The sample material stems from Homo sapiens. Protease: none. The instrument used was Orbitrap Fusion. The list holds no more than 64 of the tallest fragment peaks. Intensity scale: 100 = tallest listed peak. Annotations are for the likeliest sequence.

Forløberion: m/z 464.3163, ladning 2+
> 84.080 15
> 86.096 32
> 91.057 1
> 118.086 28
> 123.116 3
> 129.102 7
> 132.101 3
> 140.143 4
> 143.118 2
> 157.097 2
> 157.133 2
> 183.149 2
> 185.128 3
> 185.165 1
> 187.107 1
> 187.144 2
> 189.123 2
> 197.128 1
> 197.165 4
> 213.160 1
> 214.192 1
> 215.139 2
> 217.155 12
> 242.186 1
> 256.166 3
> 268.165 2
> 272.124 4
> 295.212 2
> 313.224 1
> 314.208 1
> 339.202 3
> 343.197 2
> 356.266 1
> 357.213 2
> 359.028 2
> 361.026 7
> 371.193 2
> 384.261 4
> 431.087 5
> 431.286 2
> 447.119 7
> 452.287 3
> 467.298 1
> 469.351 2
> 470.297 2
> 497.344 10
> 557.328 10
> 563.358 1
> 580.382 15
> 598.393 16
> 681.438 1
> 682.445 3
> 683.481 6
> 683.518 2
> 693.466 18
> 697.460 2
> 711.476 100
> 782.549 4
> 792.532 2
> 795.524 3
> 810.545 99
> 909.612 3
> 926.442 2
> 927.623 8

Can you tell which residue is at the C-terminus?
That is valine (V).

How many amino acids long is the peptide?
The peptide is 9 residues long.

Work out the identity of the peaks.
y1	118.086
y2	217.155
y4	431.286
b2	242.186
b3	313.224
b4	384.261
b5	497.344
b6	598.393
b7	711.476
b8	810.545
b3-H2O	295.212
b6-H2O	580.382
b7-H2O	693.466
b8-H2O	792.532
a2	214.192
a4	356.266
a5	469.351
a7	683.481
a8	782.549
precursor	927.623
internal-LA-CO	157.133
internal-LA	185.128
internal-LV-CO	185.165
internal-LT-CO	187.144
internal-LT-H2O	197.128
internal-LV	213.160
internal-LT	215.139
internal-LAA	256.166
internal-TLV	314.208
internal-AALT	357.213
immonium K-NH3	84.080
immonium L/I	86.096

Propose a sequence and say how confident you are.
KLAALTLVV, very high, 99%

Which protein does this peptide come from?
Surfeit locus protein 4 (SURF4, O15260), residues 202 to 210.

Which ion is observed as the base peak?
m/z 711.476 is due to b7, that is, the first 7 residues (KLAALTL), charge 1+.

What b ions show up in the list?
b2, b3, b4, b5, b6, b7 and b8.